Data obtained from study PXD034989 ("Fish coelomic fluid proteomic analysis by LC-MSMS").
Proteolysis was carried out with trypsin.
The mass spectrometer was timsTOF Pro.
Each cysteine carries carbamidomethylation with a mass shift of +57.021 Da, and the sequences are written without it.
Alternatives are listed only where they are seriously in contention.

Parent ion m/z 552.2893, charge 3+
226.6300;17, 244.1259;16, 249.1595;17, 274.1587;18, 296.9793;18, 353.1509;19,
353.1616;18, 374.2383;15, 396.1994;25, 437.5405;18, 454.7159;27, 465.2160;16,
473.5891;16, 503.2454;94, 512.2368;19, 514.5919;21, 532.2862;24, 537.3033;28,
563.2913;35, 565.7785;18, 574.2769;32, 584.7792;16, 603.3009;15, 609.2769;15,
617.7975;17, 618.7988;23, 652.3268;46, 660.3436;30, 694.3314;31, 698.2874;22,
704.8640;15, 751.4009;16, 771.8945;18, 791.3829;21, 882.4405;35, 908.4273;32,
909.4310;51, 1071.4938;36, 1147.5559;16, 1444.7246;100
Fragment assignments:
y(3)	374.24
y(4)	537.30
y(5)	652.33
y(6)	751.40
y(7)	882.44
y(9)	1147.56
y(9)++	574.28
y(10)++	617.80
y(12)	1444.72
y(2)-NH3	244.13
y(10)-NH3++	609.28
internal PPLSH	532.29
internal PLSHQ	563.29
internal PPLSHQ	660.34
internal PLSHQM	694.33
What it could be:
  LPPLSHQMVDYINK - 99%
Molecular formula: C75H119N19O21S; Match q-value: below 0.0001